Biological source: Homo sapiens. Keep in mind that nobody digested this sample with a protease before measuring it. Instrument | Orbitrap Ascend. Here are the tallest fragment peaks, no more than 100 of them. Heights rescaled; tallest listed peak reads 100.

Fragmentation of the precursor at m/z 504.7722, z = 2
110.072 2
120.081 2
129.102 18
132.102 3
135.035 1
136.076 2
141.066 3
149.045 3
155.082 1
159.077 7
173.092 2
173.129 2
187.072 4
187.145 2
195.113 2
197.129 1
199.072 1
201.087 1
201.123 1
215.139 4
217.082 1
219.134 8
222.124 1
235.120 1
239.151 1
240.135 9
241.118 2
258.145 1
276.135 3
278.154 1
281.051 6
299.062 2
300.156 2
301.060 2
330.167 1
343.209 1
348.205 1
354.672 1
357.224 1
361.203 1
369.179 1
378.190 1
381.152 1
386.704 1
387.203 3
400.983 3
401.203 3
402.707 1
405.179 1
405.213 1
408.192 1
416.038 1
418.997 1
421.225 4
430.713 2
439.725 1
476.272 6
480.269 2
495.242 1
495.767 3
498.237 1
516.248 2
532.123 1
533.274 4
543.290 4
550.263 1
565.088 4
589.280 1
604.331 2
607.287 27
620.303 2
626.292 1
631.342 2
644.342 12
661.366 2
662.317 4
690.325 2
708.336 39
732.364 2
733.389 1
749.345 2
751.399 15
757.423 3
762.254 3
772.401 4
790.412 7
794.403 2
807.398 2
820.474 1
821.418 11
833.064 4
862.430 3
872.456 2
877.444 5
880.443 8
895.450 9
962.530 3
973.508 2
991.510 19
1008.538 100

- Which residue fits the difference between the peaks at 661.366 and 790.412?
  It works out to 129.046, which fits glutamate (E) (residue mass 129.043).

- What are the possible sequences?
  KEFQKESL
Posterior probability: 99%

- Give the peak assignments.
  132.102 is y1, 219.134 is y2, 476.272 is y4, 604.331 is y5, 751.399 is y6, 880.443 is y7, 258.145 is b2, 405.213 is b3, 533.274 is b4, 661.366 is b5, 790.412 is b6, 877.444 is b7, 201.123 is y2-H2O, 330.167 is y3-H2O, 733.389 is y6-H2O, 862.430 is y7-H2O, 240.135 is b2-H2O, 241.118 is b2-NH3, 387.203 is b3-H2O, 516.248 is b4-NH3, 644.342 is b5-NH3, 772.401 is b6-H2O, 386.704 is b6-H2O(2+), 430.713 is b7-NH3(2+), 495.767 is precursor-H2O(2+), 1008.538 is precursor, 405.179 is int(EFQ), 120.081 is immonium F
Another precursor seems to contribute: GEITGEVRM[Oxidation], charge 2, m/z 504.25; its peaks: 187.072 is b2, 300.156 is b3, 401.203 is b4, 421.225 is y3, 550.263 is y4, 607.287 is y5, 708.336 is y6, 821.418 is y7